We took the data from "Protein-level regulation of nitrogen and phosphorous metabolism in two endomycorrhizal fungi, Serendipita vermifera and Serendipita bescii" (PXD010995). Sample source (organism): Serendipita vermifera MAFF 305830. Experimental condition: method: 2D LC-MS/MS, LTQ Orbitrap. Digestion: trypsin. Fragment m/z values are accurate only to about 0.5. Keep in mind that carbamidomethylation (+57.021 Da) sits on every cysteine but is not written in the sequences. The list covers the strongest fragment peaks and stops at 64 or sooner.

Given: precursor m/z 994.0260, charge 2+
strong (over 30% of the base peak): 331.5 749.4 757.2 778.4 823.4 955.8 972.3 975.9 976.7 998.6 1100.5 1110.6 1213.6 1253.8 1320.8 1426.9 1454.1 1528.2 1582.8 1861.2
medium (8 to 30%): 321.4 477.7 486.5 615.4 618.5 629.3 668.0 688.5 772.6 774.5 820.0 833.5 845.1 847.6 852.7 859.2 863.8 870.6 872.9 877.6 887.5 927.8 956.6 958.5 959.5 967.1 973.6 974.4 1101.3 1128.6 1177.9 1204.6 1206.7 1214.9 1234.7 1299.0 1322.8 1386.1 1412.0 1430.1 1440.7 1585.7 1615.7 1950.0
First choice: TADDGTNVIQLETAVGAAIK (prob. 0.99)
Chemical formula: C84H143N23O32 | Calculated mass: 1986.0269 Da | Matched intensity: 25% | Bond coverage: 8 of 19 | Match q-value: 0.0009 | From protein: UTP--glucose-1-phosphate uridylyltransferase (M408DRAFT_9163, A0A0C3ASZ1) | Taxon: Serendipita vermifera | Measured neutral mass: 1986.037 Da
Assignments: y3 = 331.5, y7 = 629.3, b8-17 = 757.2, b8 = 774.5, y9 or a9 = 859.2, b9 = 887.5, y10 = 972.3, y11 = 1100.5, y11 M+1 = 1101.3, b11 = 1128.6, y12 = 1213.6, y14 = 1426.9, b16 = 1585.7